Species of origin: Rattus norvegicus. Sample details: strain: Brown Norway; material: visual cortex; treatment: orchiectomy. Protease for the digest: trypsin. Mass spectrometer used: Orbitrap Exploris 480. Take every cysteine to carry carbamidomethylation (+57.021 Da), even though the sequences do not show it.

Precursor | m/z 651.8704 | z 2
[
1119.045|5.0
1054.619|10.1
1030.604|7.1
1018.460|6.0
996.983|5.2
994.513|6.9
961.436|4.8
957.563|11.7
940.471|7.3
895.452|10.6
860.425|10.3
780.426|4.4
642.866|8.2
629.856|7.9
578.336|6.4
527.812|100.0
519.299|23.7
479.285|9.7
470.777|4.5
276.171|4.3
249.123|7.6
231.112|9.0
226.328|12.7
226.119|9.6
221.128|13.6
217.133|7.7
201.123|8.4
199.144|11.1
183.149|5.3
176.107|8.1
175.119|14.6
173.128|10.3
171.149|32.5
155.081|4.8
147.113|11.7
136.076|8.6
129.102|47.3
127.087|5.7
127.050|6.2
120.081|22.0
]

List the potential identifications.
FTPPAFIRPTR
Est. probability: 99%

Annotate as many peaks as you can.
175.12 → y1
957.56 → y8
479.29 → y8++
1054.62 → y9
527.81 → y9++
578.34 → y10++
249.12 → b2
470.78 → y8-NH3++
519.30 → y9-NH3++
231.11 → b2-H2O
221.13 → a2
642.87 → prec-H2O++
120.08 → F immonium

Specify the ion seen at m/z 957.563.
The peak at m/z 957.563 comes from y8, that is, the last 8 residues (PAFIRPTR), charge 1+.